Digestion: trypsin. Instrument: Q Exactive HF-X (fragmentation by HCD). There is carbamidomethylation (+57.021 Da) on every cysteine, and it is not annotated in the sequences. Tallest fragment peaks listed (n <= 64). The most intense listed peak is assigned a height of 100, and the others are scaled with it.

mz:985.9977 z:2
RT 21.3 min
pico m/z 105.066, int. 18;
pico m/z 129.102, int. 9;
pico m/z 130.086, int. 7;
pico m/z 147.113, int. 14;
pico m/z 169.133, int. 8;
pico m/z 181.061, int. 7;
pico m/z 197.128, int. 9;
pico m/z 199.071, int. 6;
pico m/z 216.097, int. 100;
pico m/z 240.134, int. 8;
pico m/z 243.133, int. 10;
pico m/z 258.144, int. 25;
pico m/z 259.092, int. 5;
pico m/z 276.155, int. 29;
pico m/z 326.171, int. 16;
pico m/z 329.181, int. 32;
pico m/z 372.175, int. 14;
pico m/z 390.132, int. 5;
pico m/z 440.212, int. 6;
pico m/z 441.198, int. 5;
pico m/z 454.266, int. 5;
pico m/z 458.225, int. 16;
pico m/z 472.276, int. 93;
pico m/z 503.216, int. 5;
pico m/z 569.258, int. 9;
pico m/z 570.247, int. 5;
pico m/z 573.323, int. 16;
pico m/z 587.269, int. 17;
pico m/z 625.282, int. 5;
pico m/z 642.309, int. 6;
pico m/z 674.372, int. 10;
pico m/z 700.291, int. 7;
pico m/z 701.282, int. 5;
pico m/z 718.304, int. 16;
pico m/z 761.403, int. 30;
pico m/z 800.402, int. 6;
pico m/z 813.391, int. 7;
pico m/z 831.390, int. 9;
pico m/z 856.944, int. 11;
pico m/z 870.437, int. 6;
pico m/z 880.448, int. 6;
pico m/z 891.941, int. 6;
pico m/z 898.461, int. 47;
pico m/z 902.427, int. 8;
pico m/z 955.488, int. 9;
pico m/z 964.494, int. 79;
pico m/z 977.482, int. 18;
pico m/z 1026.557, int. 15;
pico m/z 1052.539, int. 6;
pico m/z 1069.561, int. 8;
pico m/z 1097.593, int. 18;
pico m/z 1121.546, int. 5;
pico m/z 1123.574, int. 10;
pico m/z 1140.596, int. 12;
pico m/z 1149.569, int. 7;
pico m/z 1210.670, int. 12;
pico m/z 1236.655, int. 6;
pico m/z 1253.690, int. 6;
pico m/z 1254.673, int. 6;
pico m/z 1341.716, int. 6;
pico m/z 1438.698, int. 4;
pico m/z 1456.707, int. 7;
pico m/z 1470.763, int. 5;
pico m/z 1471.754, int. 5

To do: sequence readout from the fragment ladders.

Given a precursor m/z of 985.9977 and a charge of 2+, the neutral mass equals 1969.981 Da.

Reading from the C-terminal end, the y series starts at water plus a proton (19.018):
y1 147.113: +128.095 = K
y2 276.155: +129.042 = E
y4 472.276: +196.121 = a gap (could be P + V, in either order)
y5 573.323: +101.047 = T
y6 674.372: +101.049 = T
y7 761.403: +87.031 = S
y8 898.461: +137.058 = H
y9 1069.561: +171.100 = K(+43.01)
y10 1140.596: +71.035 = A
y11 1253.690: +113.094 = L/I
Whole peptide (MH+) minus the last y ion: 717.30 = a gap, left open

b ladder, starting at 1.007 for a proton, read from the N-terminus:
b2 216.097: +215.090 = a gap (could be N + T, or Q + S, in either order)
b3 329.181: +113.084 = L/I
b4 458.225: +129.044 = E
b5 587.269: +129.044 = E
b6 718.304: +131.035 = M
b7 831.390: +113.086 = L/I
b8 902.427: +71.037 = A

What the steps support is (215.090 Da)LEEMLAK[Carbamyl]HSTT(196.121 Da)EK; they leave the rest open. Each L may be isoleucine.

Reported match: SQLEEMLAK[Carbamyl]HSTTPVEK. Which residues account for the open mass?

215.090 Da is SQ, whose residues add up to 215.091.
196.121 Da is PV, whose residues add up to 196.121.
Calculated mass 1969.978 Da; observed 1969.981 Da.

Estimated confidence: 0.90
Annotated peaks: 129.102 y1-18, 130.086 y1-17, 147.113 y1, 169.133 int. PV-28, 197.128 int. PV, 199.071 b2-17, 216.097 b2, 243.133 int. LE, 258.144 y2-18, 259.092 int. EE, 276.155 y2, 326.171 int. PVE, 329.181 b3, 372.175 int. LEE, 390.132 int. EEM, 440.212 b4-18, 441.198 b4-17, 454.266 y4-18, 458.225 b4, 472.276 y4, 503.216 int. LEEM, 569.258 b5-18, 573.323 y5, 587.269 b5, 674.372 y6, 700.291 b6-18, 701.282 b6-17, 718.304 b6, 761.403 y7, 831.390 b7, 880.448 y8-18, 898.461 y8, 902.427 b8, 977.482 parent-17^2, 1052.539 y9-17, 1069.561 y9, 1123.574 y10-17, 1140.596 y10, 1236.655 y11-17, 1253.690 y11